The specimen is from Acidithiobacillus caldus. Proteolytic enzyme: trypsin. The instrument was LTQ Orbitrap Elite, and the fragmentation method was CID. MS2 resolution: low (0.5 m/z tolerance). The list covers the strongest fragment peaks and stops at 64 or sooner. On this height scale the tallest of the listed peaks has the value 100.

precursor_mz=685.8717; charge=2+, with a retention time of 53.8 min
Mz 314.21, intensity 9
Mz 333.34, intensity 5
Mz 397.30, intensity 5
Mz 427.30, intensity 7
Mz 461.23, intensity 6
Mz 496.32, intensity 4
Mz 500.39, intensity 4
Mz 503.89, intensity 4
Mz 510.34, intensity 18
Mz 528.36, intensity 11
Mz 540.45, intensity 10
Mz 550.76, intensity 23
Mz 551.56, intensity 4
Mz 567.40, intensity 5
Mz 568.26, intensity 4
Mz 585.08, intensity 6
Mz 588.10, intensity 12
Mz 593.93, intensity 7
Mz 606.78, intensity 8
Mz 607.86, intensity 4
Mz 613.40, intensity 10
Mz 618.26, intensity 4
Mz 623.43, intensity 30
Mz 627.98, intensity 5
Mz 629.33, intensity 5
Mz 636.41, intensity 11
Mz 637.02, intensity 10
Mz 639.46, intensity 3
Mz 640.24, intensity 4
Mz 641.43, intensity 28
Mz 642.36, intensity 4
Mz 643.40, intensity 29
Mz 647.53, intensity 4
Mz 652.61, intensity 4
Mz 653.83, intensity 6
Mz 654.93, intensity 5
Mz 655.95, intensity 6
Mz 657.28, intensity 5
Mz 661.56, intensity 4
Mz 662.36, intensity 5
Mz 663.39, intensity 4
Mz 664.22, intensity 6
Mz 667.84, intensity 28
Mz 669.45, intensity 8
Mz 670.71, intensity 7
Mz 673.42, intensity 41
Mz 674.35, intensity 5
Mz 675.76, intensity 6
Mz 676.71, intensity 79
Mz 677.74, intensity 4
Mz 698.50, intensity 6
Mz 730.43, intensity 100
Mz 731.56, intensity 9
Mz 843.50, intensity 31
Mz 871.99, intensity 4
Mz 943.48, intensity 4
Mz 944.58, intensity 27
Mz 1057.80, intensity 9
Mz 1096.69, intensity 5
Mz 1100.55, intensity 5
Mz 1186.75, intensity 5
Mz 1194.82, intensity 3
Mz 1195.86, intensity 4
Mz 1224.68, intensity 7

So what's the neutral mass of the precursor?
1369.729 Da, the result of (m/z minus 1.00728) times 2.

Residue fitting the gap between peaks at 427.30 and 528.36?
The residue matching the gap of 101.06 is threonine (T), residue mass 101.05.

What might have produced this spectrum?
* IAELTLGPDWQK - secure, 99%

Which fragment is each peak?
- y3, 461.23
- y5, 673.42
- y6, 730.43
- y7, 843.50
- y8, 944.58
- y9, 1057.80
- y10, 1186.75
- y10(2+), 593.93
- b3, 314.21
- b4, 427.30
- b5, 528.36
- b6, 641.43
- b7, 698.50
- b10, 1096.69
- b11, 1224.68
- b5-H2O, 510.34
- b6-H2O, 623.43
- a5, 500.39
- a6, 613.40
- p-H2O(2+), 676.71
- b6 M+1, 642.36
- y5 M+1, 674.35
- y6 M+1, 731.56